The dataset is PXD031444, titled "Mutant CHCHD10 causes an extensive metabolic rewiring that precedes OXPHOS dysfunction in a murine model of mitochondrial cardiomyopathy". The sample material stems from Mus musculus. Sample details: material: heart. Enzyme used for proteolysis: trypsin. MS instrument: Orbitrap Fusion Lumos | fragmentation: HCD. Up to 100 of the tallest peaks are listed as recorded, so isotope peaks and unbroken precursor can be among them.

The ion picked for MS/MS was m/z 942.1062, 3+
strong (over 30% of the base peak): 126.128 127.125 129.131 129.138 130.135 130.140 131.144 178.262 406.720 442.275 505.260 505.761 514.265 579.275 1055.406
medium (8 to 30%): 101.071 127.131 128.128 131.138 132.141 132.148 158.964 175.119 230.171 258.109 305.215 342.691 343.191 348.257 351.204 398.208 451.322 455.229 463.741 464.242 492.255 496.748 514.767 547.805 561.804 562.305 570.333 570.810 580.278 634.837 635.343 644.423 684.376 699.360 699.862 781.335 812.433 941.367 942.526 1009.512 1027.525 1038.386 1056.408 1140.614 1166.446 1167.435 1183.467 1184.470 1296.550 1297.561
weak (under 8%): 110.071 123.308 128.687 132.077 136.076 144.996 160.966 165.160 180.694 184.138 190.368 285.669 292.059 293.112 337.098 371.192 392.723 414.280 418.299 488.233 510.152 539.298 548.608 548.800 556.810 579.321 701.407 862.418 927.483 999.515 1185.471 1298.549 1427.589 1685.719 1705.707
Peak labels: 175.119 = y1, 579.275 = y4, 781.335 = y6, 1055.406 = y8, 1183.467 = y9, 1296.550 = y10, 1427.589 = y11, 442.275 = b1, 570.333 = b2, 285.669 = b2++, 684.376 = b3, 342.691 = b3++, 812.433 = b4, 406.720 = b4++, 463.741 = b5++, 1027.525 = b6, 514.265 = b6++, 1140.614 = b7, 570.810 = b7++, 634.837 = b8++, 699.360 = b9++, 1038.386 = y8-NH3, 1166.446 = y9-NH3, 398.208 = b4-NH3++, 455.229 = b5-NH3++, 1009.512 = b6-H2O, 505.260 = b6-H2O++, 561.804 = b7-H2O++, 414.280 = a1, 258.109 = int QE, 371.192 = int IQE, 101.071 = imm. Q, 110.071 = imm. H, 305.215 = cleaved tag, 126.128 = reporter ion, 127.125 = reporter ion, 127.131 = reporter ion, 128.128 = reporter ion, 129.131 = reporter ion, 129.138 = reporter ion, 130.135 = reporter ion, 130.140 = reporter ion, 131.138 = reporter ion, 131.144 = reporter ion, 132.141 = reporter ion, 132.148 = reporter ion, 343.191 = b3++ M+1, 464.242 = b5++ M+1, 505.761 = b6-H2O++ M+1, 514.767 = b6++ M+1, 562.305 = b7-H2O++ M+1, 580.278 = y4 M+1, 635.343 = b8++ M+1, 699.862 = b9++ M+1, 1056.408 = y8 M+1, 1184.470 = y9 M+1, 1185.471 = y9 M+2, 1297.561 = y10 M+1
ID: (tmtpro)-HQNQNTIQEMLQNC(cam)SDC(cam)LMR
Conf.: 99%
Mods: a TMTpro tag on the N-terminus, carbamidomethylation on C14 and carbamidomethylation on C17
Formula: C106[13C]7H187N35[15N]2O39S4
Theoretical neutral mass: 2823.2845 Da
Precursor mass error: +4.3 ppm
Explained intensity: 75%
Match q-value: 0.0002
Source protein: Desmoplakin (Dsp, E9Q557)
Protein positions: 77-96
Protein's organism: Mus musculus
Precursor neutral mass: 2823.297 Da
Residues whose order the peaks leave open: N13-C14, S15-D16, C17-M19